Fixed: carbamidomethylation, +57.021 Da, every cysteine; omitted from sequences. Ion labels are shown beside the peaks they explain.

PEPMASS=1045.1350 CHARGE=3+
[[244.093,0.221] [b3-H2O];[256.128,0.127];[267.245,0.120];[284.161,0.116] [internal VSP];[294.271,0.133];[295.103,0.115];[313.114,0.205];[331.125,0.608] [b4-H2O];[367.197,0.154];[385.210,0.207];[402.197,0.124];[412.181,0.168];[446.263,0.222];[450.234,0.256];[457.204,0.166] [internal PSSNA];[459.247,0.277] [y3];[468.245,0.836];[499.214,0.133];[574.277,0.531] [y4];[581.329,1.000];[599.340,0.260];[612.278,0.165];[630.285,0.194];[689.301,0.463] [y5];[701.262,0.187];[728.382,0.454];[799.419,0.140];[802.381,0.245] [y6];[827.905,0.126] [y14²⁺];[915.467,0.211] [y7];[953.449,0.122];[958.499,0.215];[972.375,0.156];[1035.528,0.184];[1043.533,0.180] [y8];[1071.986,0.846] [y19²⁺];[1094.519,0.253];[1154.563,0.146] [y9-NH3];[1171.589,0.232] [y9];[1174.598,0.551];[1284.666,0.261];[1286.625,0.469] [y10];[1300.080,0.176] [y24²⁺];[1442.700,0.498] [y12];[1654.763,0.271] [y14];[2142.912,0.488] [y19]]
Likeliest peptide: SSSSVSPSSNAPGSCSPDGVDQQLLDDFHR - 90%
Elemental formula: C127H197N39O52S
Error: +4.5 ppm
Share of listed intensity explained: 47%
Backbone bonds with an ion: 12 of 29
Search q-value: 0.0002
From protein: Tyrosine-protein phosphatase non-receptor type 3 (PTPN3, P26045)
Location: 454-483
Observed mass: 3132.383 Da

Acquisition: Origin (species): Homo sapiens. Cells lysed in urea/thiourea/CHAPS buffer, proteins stacked in acrylamide gel, in-gel trypsin digestion; label-free LC-MS on Ultimate 3000 RSLC with 2 h gradient and Q Exactive Plus, data-dependent top10; MaxQuant LFQ. Conditions of this sample: strain: SW1710; material: cultured cells; genotype: empty vector control; health: urothelial carcinoma; medium: DMEM GlutaMAX with 10% fetal calf serum. Protease: trypsin. How were the ions fragmented? By HCD.